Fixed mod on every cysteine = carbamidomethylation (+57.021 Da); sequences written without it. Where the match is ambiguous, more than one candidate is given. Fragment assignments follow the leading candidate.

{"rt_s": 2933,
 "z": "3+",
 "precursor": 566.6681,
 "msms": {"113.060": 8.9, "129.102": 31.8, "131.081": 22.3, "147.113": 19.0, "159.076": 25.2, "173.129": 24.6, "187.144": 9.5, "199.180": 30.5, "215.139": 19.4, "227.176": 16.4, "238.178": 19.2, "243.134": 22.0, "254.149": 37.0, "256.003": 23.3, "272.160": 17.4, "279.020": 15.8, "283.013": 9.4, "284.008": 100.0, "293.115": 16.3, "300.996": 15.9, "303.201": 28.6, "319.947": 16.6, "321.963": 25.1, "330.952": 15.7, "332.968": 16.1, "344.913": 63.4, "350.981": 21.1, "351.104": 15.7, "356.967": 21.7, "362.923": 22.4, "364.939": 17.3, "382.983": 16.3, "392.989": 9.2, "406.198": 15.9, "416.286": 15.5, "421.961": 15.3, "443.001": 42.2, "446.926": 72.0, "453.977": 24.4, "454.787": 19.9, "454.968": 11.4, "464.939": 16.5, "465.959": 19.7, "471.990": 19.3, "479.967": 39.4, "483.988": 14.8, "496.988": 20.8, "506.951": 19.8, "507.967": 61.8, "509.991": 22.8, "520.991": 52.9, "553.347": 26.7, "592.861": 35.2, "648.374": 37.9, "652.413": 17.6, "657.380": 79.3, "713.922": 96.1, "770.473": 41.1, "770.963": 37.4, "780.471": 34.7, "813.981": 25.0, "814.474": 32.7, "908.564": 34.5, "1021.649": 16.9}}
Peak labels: 147.113 y1 +K; 303.201 y3 +GV; 416.286 y4 +L; 553.347 y5 +H; 652.413 y6 +V; 780.471 y7 +Q; 908.564 y8 +K; 454.787 y8(2+); 1021.649 y9 +I; 592.861 y10(2+) +Y; 657.380 y11(2+) +E; 713.922 y12(2+) +I; 813.981 y14(2+) +SL; 159.076 b2 +AS; 272.160 b3 +L; 129.102 y1-H2O; 648.374 y11-H2O(2+); 254.149 b3-H2O; 131.081 a2; 406.198 int IEY
Match: ASLIEYIKQVHLGVK [0.99]
Mods: none
Monoisotopic mass: 1696.9876 Da
Mass error: -3.0 ppm
Cleavages seen: 13 of 14
Protein: Carboxypeptidase M (CPM, P14384)
Order not fixed by the main ion series: G13-V14

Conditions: Material from Homo sapiens was analysed. Protein cleavage by trypsin. Fragmentation method: HCD.